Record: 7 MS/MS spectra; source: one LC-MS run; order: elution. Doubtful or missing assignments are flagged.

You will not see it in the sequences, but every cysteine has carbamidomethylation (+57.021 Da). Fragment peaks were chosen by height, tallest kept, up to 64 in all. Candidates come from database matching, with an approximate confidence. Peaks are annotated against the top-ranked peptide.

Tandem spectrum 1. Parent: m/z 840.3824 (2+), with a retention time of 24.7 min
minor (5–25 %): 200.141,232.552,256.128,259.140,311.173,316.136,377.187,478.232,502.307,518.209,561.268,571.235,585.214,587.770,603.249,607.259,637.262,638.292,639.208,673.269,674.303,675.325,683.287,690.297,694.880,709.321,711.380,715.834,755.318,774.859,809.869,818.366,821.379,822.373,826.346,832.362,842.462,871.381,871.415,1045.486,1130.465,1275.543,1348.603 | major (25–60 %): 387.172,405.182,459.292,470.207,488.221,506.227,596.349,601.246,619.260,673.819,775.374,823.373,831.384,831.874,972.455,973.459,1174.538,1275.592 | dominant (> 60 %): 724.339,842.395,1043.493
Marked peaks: y5 (459.292), y6 (596.349), y7 (711.380), y8 (871.415), y9 (972.455), y10 (1043.493), y11 (1174.538), y11^2+ (587.770), y12 (1275.592), y12^2+ (638.292), y13^2+ (673.819), y14^2+ (724.339), y15^2+ (774.859), b4 (405.182), b5 (506.227), b6 (637.262), y2-H2O (200.141), y14-NH3^2+ (715.834), b3-H2O (316.136), b4-H2O (387.172), b5-H2O (488.221), b6-H2O (619.260), b7-H2O (690.297), a4 (377.187), a5 (478.232), parent-H2O^2+ (831.384), parent-NH3^2+ (831.874), y9 isotope (973.459)
Peptide matches:
1. MTTATMATCDHGIAAK [99%]
PTMs: only the fixed ones
Calculated mass: 1678.7477 Da
Share of listed intensity explained: 61%
Precursor neutral mass: 1678.750 Da

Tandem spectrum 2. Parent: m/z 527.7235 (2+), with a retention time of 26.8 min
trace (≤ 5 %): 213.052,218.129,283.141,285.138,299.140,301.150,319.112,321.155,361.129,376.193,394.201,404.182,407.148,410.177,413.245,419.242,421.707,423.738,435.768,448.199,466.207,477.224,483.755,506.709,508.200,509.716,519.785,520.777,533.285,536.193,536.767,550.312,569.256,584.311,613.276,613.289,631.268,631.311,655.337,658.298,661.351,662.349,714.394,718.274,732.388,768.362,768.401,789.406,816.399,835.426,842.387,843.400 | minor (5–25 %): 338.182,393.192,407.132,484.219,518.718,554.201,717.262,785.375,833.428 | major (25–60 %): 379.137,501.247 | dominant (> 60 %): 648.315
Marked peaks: y2 (338.182), y3 (501.247), y4 (648.315), y5 (785.375), y5^2+ (393.192), y6 (842.387), y6^2+ (421.707), b2 (213.052), b4 (407.132), b5 (554.201), b6 (717.262), y2-NH3 (321.155), y3-NH3 (484.219), b5-H2O (536.193), a4 (379.137), parent-H2O^2+ (518.718), int(HF) (285.138), int(HFY) (448.199)
Peptide matches:
1. DN[Ammonia-loss]GHFYYR [75%]
Precursor neutral mass: 1053.432 Da

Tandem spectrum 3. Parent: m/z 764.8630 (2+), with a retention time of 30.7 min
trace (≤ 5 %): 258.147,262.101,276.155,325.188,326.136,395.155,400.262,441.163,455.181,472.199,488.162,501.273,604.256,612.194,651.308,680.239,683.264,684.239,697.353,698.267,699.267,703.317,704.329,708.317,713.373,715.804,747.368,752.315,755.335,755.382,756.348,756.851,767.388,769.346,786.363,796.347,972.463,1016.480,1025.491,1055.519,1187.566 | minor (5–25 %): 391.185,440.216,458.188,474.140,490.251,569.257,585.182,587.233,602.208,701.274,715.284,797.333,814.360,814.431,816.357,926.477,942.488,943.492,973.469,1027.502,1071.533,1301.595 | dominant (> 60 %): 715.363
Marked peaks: nothing assigned
Peptide matches: none found
Precursor neutral mass: 1527.711 Da

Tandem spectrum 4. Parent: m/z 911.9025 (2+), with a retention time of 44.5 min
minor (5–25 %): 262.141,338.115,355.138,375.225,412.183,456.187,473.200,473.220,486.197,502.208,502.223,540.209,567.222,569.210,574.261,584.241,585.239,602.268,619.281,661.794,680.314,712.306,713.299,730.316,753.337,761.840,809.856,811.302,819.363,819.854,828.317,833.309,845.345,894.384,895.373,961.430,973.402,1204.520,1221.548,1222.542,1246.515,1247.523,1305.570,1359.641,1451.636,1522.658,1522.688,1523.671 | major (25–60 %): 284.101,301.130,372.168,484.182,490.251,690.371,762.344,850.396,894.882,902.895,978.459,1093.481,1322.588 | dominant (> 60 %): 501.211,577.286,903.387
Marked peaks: b2 (301.130), b3 (372.168), b4 (501.211), b6 (730.316), b7 (845.345), b8 (973.402), b10 (1246.515), b2-NH3 (284.101), b3-NH3 (355.138), b4-NH3 (484.182), b5-H2O (584.241), b5-NH3 (585.239), b6-H2O (712.306), b6-NH3 (713.299), b7-NH3 (828.317), int(TQDQ) (473.200), b10 isotope (1247.523)
Peptide matches:
1. WNAETQDQCIGDLDR with an M+2 precursor [99%]
PTMs: only the fixed ones
Calculated mass: 1819.7795 Da
Share of listed intensity explained: 28%
Precursor neutral mass: 1821.790 Da (M+2 peak)

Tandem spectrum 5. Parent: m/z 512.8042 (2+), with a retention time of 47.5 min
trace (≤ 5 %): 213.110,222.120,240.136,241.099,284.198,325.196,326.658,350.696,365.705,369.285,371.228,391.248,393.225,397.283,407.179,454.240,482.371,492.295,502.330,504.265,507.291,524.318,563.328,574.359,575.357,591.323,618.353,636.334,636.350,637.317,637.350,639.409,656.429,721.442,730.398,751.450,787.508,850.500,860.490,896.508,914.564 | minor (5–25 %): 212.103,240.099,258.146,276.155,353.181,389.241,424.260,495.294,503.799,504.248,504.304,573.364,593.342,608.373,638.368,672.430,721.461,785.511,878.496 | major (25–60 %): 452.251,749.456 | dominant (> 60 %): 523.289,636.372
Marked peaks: y2 (276.155), y3 (389.241), y4 (502.330), y5 (573.364), y6 (672.430), y7 (785.511), b2 (240.099), b3 (353.181), b4 (452.251), b5 (523.289), b6 (636.372), b7 (749.456), b8 (878.496), y2-H2O (258.146), y3-H2O (371.228), b6-H2O (618.353), b8-H2O (860.490), a2 (212.103), a4 (424.260), a5 (495.294), a6 (608.373), a7 (721.461), a8 (850.500), parent-H2O^2+ (503.799), int(IVA) (284.198), int(IVAL) (397.283), b2 isotope (241.099), parent-H2O^2+ isotope (504.304)
Peptide matches:
1. QE[Dehydrated]IVALIEK [85%]
PTMs: dehydration on E2
Calculated mass: 1023.5964 Da
Share of listed intensity explained: 85%
Precursor neutral mass: 1023.594 Da

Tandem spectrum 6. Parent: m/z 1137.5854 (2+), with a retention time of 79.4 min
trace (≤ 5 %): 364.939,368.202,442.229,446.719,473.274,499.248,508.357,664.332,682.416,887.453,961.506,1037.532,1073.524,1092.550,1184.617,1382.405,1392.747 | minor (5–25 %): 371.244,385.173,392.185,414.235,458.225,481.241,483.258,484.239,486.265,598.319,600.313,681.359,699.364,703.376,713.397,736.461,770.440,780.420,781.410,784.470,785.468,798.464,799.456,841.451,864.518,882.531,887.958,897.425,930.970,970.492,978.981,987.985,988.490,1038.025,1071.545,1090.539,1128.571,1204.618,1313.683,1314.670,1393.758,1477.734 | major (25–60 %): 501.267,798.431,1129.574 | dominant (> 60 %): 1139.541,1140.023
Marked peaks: nothing assigned
Peptide matches: no reliable match
Precursor neutral mass: 2273.156 Da

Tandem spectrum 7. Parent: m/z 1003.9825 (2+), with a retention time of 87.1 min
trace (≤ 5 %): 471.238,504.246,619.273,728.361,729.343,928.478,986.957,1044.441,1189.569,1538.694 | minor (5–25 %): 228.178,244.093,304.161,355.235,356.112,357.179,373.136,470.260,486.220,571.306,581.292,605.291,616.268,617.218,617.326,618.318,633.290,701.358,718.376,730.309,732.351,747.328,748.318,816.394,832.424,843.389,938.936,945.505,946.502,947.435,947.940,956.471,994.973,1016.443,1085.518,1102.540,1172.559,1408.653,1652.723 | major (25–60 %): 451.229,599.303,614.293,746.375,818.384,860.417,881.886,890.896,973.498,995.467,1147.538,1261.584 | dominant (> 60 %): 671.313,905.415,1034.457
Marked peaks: nothing assigned
Peptide matches: unassigned
Precursor neutral mass: 2005.950 Da

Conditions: Taxonomy: Adineta vaga. Conditions of this sample: material: whole animal soluble protein extract. Proteins were proteolysed with trypsin. Mass spectrometer: timsTOF Pro.